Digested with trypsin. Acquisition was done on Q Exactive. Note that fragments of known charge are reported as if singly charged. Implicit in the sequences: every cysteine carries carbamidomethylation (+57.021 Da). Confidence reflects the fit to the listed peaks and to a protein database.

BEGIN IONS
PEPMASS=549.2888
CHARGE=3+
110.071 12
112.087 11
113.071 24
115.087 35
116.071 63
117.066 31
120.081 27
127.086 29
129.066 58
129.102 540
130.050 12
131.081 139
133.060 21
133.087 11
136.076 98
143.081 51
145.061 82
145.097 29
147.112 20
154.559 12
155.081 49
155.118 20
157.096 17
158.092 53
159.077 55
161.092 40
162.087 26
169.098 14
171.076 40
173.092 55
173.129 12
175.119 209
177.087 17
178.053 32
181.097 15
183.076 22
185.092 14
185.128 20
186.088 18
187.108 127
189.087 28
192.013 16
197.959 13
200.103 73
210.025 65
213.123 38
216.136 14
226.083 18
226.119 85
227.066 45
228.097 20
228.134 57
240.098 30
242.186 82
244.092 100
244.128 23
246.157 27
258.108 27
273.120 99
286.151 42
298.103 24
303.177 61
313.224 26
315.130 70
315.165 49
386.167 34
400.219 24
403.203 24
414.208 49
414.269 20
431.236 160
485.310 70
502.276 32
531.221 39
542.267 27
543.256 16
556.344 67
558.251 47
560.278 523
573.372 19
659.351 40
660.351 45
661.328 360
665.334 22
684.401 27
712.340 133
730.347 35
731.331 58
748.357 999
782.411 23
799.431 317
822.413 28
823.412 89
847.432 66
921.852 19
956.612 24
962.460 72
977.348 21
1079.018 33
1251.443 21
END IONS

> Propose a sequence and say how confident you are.
LKATAAQDVSTEQQR
Probability: 98%

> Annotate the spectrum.
y_6 at 748.357, y_4 at 560.278, y_5 at 661.328, b_8 at 799.431, y_1 at 175.119, y_3 at 431.236, VS internal at 187.108, QD internal at 244.092, ATA-18 internal at 226.119, b_2 at 242.186, AQ internal at 200.103, y_8 at 962.460, AQD internal at 315.130, b_5 at 485.310, b_6 at 556.344, y_7 at 847.432, y_2 at 303.177, y_6-17 at 731.331, AT internal at 173.092, y_1-17 at 158.092, AA internal at 143.081, y_3-17 at 414.208, ATAA internal at 315.165, AT-18 internal at 155.081, y_2-17 at 286.151, ST-28 internal at 161.092, ST-18 internal at 171.076, AA-28 internal at 115.087, y_6-18 at 730.347, EQQ internal at 386.167, EQ-18 internal at 240.098, AT-28 internal at 145.097, ST internal at 189.087, EQ internal at 258.108, y_4-18 at 542.267, b_7 at 684.401, b_3 at 313.224, b_8^2 at 400.219, ATA internal at 244.128, b_8-17 at 782.411, b_4 at 414.269, y_4-17 at 543.256, VS-18 internal at 169.098, imm(R-17) at 112.087